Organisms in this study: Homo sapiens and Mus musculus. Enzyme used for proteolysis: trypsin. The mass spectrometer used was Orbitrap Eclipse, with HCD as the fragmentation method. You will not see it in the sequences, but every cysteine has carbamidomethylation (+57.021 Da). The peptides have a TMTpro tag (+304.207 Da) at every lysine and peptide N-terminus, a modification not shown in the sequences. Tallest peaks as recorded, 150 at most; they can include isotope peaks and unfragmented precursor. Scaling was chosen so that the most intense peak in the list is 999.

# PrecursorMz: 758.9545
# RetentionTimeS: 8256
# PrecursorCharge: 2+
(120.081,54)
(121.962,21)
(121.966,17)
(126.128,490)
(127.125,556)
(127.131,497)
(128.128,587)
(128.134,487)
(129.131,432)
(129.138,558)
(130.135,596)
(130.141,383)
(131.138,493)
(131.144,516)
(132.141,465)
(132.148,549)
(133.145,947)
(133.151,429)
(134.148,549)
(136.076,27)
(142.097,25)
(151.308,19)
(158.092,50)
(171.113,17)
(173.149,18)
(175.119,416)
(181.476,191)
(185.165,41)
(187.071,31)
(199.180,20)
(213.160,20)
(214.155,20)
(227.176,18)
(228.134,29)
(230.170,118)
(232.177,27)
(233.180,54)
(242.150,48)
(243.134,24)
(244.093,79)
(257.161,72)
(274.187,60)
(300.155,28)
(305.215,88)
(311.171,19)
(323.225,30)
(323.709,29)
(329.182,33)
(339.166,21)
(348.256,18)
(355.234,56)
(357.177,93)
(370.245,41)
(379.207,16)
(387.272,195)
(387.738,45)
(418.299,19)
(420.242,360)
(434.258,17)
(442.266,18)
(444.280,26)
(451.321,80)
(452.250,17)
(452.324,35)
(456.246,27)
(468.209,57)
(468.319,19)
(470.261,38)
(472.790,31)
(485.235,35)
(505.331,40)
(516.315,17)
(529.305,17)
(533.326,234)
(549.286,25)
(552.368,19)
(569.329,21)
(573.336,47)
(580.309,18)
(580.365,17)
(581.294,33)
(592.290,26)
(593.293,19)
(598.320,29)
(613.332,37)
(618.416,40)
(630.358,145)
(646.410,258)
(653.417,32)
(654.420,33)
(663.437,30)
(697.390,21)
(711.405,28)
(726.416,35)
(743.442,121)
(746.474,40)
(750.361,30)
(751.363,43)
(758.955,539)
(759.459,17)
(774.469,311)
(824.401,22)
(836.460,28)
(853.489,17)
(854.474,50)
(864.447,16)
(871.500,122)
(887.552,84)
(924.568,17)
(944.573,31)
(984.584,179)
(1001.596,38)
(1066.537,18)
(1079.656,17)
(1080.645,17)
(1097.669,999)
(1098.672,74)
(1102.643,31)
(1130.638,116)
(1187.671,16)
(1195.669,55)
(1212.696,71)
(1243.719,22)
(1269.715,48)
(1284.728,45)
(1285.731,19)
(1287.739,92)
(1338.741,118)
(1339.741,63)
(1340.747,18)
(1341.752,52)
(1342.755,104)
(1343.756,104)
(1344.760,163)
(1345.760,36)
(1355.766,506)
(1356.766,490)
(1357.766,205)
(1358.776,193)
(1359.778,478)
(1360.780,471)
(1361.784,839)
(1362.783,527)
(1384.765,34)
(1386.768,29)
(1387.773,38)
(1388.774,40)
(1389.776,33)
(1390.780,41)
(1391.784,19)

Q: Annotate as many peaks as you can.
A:
- y1, 175.119
- y2, 274.187
- y3, 387.272
- y4, 516.315
- y5, 573.336
- y6, 630.358
- y7, 743.442
- y8, 871.500
- y9, 984.584
- y10, 1097.669
- b1, 420.242
- b2, 533.326
- b3, 646.410
- b4, 774.469
- b5, 887.552
- b6, 944.573
- b7, 1001.596
- b8, 1130.638
- b9, 1243.719
- y1-NH3, 158.092
- y2-NH3, 257.161
- y3-NH3, 370.245
- y6-NH3, 613.332
- y7-NH3, 726.416
- y8-H2O, 853.489
- y8-NH3, 854.474
- y10-H2O, 1079.656
- y10-NH3, 1080.645
- a2, 505.331
- a3, 618.416
- a4, 746.474
- a8, 1102.643
- precursor 2+, 758.955
- internal LG, 171.113
- internal LV-CO, 185.165
- internal GE, 187.071
- internal LL-CO, 199.180
- internal LV, 213.160
- internal LQ-CO, 214.155
- internal LL, 227.176
- internal LGG, 228.134
- internal LQ, 242.150
- internal EL, 243.134
- internal GGE, 244.093
- internal GEL, 300.155
- internal LLQ, 355.234
- internal LGGE, 357.177
- internal LLQL, 468.319
- cleaved tag, 305.215
- reporter, 126.128
- reporter, 127.125
- reporter, 127.131
- reporter, 128.128
- reporter, 128.134
- reporter, 129.131
- reporter, 129.138
- reporter, 130.135
- reporter, 130.141
- reporter, 131.138
- reporter, 131.144
- reporter, 132.141
- reporter, 132.148
- reporter, 133.145
- reporter, 133.151
- reporter, 134.148
- precursor 2+ iso1, 759.459
- y10 iso1, 1098.672

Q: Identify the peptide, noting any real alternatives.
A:
* DLLQLGGELVR [99%]

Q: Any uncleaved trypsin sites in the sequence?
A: None were missed.

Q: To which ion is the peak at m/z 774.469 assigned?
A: The ion observed at m/z 774.469 is b4. It represents the first 4 residues (DLLQ), charge 1+.